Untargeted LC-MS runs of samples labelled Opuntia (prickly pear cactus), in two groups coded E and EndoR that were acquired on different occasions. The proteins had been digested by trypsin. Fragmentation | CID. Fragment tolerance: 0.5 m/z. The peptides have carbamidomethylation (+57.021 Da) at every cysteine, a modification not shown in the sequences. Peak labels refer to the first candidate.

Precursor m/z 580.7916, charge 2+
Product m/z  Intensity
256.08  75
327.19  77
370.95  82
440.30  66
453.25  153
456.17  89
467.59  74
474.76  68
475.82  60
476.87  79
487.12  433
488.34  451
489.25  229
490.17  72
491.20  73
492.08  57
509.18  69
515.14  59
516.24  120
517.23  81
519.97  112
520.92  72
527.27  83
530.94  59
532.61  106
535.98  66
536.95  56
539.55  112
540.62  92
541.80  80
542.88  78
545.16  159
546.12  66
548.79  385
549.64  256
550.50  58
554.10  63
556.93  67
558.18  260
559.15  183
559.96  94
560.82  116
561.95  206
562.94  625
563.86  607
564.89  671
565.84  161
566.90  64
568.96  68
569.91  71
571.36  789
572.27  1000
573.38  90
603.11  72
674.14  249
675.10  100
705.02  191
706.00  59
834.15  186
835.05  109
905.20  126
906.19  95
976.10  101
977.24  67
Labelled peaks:
mz,ion
487.12,y4
558.18,y5 +A
705.02,y6 +M[Oxidation]
834.15,y7 +E
905.20,y8 +A
453.25,y8 2+
545.16,y10 2+ +LA
256.08,b3 +ALA
456.17,b5 +AE
603.11,b6 +M[Oxidation]
674.14,b7 +A
571.36,precursor-H2O 2+
675.10,b7 isotope
706.00,y6 isotope
835.05,y7 isotope
Assignment: ALAAEM[Oxidation]APNTR, probability 0.99
PTMs: oxidation on M6
Theoretical neutral mass: 1159.5656 Da
Mass error: +2.7 ppm
Share of listed intensity explained: 28%
Precursor neutral mass: 1159.569 Da
Order not fixed by the main ion series: L2-A3, P8-R11